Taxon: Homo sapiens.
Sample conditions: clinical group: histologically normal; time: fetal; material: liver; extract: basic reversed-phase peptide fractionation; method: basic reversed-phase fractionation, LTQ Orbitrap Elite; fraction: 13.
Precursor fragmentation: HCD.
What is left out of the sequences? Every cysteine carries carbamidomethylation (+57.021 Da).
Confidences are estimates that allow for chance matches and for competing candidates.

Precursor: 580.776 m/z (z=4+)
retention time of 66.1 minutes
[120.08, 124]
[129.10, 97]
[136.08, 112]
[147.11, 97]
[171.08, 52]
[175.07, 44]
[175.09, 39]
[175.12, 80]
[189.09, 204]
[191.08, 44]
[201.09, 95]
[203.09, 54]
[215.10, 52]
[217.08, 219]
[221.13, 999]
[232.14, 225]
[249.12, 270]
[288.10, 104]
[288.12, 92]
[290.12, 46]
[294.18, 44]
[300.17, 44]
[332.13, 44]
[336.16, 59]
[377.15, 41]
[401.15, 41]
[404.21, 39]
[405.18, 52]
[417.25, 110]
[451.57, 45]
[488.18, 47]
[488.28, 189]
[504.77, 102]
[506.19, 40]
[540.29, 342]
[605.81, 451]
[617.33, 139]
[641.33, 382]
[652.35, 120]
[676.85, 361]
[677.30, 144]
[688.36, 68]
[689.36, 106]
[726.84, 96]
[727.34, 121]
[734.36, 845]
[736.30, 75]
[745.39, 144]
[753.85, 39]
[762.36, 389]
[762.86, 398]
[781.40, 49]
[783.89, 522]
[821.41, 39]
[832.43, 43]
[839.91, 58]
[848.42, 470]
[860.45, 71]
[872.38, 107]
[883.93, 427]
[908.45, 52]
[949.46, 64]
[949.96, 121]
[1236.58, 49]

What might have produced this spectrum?
TFSSMAEVDAAMAARPHSIDGR (prob. 99%)

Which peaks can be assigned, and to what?
175.12 [y1+ +R], 232.14 [y2+ +G], 781.40 [y7+], 504.77 [y9++ +AR], 540.29 [y10++ +A], 605.81 [y11++ +M], 404.21 [y11+++], 641.33 [y12++ +A], 676.85 [y13++ +A], 451.57 [y13+++], 734.36 [y14++ +D], 783.89 [y15++ +V], 848.42 [y16++ +E], 883.93 [y17++ +A], 949.46 [y18++ +M], 249.12 [b2+ +TF], 336.16 [b3+ +S], 405.18 [b4-H2O+], 736.30 [b7-H2O+], 221.13 [a2+], 175.07 [int. SS], 175.09 [int. MA-CO], 201.09 [int. AE], 203.09 [int. MA], 215.10 [int. VD], 290.12 [int. SMA], 332.13 [int. MAE], 377.15 [int. SSMA], 120.08 [imm(F)], 949.96 [y18++ M+1]

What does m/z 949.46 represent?
Peak m/z 949.46 -> y18++: the last 18 residues (MAEVDAAMAARPHSIDGR), charge 2+.

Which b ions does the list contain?
b2 and b3.

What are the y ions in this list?
y1, y2, y7, y9, y10, y11, y12, y13, y14, y15, y16, y17 and y18.

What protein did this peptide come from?
Heterogeneous nuclear ribonucleoproteins A2/B1 (HNRNPA2B1, P22626), residues 68 to 89.